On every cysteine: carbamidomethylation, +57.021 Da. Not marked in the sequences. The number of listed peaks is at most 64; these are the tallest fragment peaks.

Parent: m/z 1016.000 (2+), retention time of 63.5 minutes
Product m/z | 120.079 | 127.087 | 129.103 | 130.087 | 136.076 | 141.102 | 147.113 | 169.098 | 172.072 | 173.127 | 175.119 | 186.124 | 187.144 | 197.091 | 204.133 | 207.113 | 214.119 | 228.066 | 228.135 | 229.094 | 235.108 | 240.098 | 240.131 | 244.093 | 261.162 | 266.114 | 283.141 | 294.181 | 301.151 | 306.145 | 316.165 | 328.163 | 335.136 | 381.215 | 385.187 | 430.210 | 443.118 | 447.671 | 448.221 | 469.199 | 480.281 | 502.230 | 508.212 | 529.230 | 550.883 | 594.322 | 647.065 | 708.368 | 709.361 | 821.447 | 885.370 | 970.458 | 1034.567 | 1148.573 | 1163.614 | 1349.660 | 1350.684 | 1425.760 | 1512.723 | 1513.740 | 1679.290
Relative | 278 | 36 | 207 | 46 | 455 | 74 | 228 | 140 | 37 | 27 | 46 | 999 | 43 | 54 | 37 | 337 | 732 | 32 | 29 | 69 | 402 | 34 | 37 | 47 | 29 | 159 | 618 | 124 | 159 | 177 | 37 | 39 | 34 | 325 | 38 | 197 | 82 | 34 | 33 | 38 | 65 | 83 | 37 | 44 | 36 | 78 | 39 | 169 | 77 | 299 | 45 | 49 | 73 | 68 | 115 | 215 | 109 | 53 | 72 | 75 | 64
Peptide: NVSFAYGEENVLNNVSFK - 99%
Theoretical neutral mass: 2029.9745 Da | Share of listed intensity explained: 80% | Bond coverage: 14 of 17 | Observed mass: 2029.985 Da
Fragment matches: 186.124: a2+ | 214.119: b2+ | 283.141: b3-H2O+ | 136.076: imm. Y | 235.108: internal SF | 207.113: internal SF-CO | 381.215: y3+ | 821.447: y7+ | 120.079: imm. F | 147.113: y1+ | 1349.660: y12+ | 129.103: y1-H2O+ | 430.210: b4-H2O+ | 306.145: internal SFA | 708.368: y6+ | 301.151: b3+ | 294.181: y2+ | 1163.614: y10+ | 502.230: b5-NH3+ | 594.322: y5+ | 1034.567: y9+ | 1512.723: y13+ | 229.094: internal NN | 480.281: y4+ | 197.091: b2-NH3+ | 244.093: internal EN | 130.087: y1-NH3+ | 328.163: internal NNV | 448.221: b4+ | 228.135: internal LN

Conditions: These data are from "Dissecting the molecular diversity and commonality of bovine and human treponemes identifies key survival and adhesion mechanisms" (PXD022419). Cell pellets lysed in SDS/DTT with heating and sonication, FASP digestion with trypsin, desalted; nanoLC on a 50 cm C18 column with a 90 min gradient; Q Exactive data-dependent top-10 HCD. Conditions of this sample: material: cell pellet. Enzyme used for proteolysis: trypsin. The experiment used Q Exactive as its mass spectrometer.